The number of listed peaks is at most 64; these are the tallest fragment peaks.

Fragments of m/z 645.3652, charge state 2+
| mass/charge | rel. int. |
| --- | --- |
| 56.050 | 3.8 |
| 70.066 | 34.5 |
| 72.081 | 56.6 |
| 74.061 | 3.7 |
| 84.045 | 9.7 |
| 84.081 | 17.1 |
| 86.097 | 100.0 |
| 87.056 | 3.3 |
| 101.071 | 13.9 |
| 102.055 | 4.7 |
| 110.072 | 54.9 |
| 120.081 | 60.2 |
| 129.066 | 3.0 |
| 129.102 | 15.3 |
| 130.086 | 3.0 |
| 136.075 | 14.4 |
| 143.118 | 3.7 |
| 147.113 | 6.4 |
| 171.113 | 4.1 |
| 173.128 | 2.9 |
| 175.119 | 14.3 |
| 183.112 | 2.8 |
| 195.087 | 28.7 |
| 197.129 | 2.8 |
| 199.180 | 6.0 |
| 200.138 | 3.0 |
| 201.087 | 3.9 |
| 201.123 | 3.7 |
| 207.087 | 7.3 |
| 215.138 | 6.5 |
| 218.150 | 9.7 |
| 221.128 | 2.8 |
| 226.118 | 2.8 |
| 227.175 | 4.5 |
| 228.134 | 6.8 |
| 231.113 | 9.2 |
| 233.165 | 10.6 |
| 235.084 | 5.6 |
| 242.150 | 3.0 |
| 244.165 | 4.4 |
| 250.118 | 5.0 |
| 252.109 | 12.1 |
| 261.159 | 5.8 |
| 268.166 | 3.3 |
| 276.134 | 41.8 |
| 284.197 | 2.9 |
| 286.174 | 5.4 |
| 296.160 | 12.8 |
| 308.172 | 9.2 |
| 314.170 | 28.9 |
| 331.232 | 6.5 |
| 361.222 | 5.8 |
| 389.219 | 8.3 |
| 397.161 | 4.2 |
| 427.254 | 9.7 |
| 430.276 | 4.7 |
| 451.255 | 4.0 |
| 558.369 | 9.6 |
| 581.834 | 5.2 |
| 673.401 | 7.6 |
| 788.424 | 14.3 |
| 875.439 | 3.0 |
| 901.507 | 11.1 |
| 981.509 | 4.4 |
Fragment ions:
72.081,Imm-V
84.081,Imm-K-NH3
86.097,Imm-L/I
101.071,a2
120.081,Imm-F
129.066,b2
175.119,y1
199.180,internal LI-CO
227.175,internal LI
233.165,internal FL-CO
261.159,internal FL
276.134,b3
361.222,a4
389.219,b4
430.276,y4
451.255,y8 2+
558.369,y5
673.401,y6
788.424,y7
901.507,y8
Candidate: GAFLIDDKGVVR (0.99)
PTMs: none; Molecular formula: C58H96N16O17; Explained intensity: 51%; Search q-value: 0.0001; Observed mass: 1288.716 Da

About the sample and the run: Digestion was done with trypsin. The measurements used Q Exactive HF as the mass spectrometer and HCD for fragmentation.